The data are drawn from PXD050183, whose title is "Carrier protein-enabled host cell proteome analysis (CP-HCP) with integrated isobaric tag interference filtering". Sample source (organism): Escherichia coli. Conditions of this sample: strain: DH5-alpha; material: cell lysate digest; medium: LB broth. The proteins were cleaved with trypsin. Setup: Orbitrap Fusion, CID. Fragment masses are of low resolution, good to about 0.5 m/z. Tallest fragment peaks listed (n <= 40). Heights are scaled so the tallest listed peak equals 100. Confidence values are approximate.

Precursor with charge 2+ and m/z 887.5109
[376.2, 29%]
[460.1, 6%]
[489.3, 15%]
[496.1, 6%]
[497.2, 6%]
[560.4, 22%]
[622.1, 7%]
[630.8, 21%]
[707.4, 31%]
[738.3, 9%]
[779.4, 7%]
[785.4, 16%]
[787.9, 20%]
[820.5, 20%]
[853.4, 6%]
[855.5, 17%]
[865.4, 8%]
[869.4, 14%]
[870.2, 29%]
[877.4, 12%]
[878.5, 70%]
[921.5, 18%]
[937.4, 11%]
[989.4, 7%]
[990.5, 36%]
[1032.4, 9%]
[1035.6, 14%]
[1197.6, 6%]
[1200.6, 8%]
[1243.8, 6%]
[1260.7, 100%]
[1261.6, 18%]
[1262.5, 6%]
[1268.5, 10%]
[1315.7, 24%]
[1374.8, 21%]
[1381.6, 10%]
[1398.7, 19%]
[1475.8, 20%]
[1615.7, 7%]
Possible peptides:
  QAVTNPQNTLFAIK[TMT6plex] (prob. 99%)
PTMs: a TMT 6/10/11-plex tag on K14; Formula: C77[13C]4H133N20[15N]O23; Monoisotopic mass: 1772.9988 Da; Error: +4.8 ppm; Bonds covered: 11 of 13; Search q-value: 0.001; Protein: Chaperone protein DnaK (dnaK, P0A6Z0); Taxon: Escherichia coli; Observed mass: 1773.007 Da; Stretches of unproven order: Q1-A2, P6-Q7
Ion assignments:
1260.7 → y9
878.5 → p-H2O^2
707.4 → y4
376.2 → y1
560.4 → y3
630.8 → y9^2
1374.8 → y10
820.5 → y5
787.9 → y12^2
1475.8 → y11
1398.7 → b13
921.5 → y6
1261.6 → y9+i
489.3 → y2
1035.6 → y7
937.4 → b9-NH3
1381.6 → b13-NH3
1268.5 → b12-NH3
738.3 → y11^2
496.1 → b5-H2O
1243.8 → y9-NH3
853.4 → b8
1197.6 → b11-NH3